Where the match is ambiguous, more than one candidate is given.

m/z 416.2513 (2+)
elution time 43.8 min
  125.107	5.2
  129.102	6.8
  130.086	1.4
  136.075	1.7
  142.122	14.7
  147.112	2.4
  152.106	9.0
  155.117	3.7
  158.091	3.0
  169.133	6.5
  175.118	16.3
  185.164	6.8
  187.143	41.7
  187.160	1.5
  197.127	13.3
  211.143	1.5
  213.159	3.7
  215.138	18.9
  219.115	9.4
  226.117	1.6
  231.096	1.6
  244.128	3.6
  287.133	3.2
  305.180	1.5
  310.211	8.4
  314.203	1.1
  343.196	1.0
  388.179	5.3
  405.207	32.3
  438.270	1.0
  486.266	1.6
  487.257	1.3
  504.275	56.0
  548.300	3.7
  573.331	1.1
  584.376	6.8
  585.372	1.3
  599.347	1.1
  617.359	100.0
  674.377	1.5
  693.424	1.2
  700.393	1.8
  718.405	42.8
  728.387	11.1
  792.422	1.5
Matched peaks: y1 (175.12), y3 (405.21), y4 (504.28), y5 (617.36), y6 (718.41), b2 (215.14), y1-NH3 (158.09), y2-NH3 (287.13), y3-NH3 (388.18), y4-H2O (486.27), y4-NH3++ (244.13), y5-H2O (599.35), y6-H2O (700.39), b2-H2O (197.13), b3-H2O (310.21), a2 (187.14), internal-LV-CO (185.16), internal-LV (213.16), internal-TE (231.10)
Top candidate: LTLVTER, 99%
Explained intensity: 78%
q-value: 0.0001

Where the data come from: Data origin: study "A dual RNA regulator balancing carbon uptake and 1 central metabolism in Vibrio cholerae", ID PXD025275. The sample was obtained from Vibrio cholerae O1 biovar El Tor str. N16961. Experimental condition: material: cell lysate immunoprecipitate; genotype: wild type with SPA-tagged vcdP over-expression plasmid; treatment: anti-FLAG pull-down; medium: LB; time: mid-log phase. Enzymatic digestion was performed using trypsin. Measured on Q Exactive Plus (HCD).